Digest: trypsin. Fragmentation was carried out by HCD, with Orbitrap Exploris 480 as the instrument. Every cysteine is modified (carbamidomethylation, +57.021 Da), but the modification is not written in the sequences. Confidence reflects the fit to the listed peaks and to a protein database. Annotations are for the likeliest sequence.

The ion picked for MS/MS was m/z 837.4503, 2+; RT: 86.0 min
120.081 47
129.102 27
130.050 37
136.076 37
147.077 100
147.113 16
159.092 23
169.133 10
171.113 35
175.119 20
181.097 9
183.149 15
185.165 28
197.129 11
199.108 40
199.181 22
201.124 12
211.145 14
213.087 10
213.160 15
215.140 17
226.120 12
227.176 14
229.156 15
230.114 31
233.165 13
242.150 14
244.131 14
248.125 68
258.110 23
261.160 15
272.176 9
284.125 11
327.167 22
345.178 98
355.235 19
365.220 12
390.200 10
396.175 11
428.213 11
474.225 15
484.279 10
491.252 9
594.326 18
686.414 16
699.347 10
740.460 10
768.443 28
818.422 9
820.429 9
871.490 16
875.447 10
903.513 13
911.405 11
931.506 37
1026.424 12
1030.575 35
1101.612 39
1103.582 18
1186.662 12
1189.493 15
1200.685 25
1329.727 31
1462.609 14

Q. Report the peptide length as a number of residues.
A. It has 15 residues.

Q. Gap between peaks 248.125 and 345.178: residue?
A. With a residue mass of 97.053, proline (P) matches the gap of 97.053.

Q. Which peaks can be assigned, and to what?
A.
  130.050 y1-17
  136.076 immonium Y
  147.077 y1
  171.113 internal LG
  181.097 internal PT-18
  199.108 internal PT
  199.181 a2
  227.176 b2
  230.114 y2-18
  242.150 internal LGA
  248.125 y2
  327.167 y3-18
  345.178 y3
  355.235 b4
  474.225 y4
  768.443 b7
  903.513 a8
  931.506 b8
  1030.575 b9
  1101.612 b10
  1200.685 b11
  1329.727 b12

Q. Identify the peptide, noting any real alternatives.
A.
#1 LLGAYLHYVAVEPTQ (prob. 99%)

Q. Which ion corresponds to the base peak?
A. At m/z 147.077 the ion is y1, which denotes the last residue (Q), charge 1+.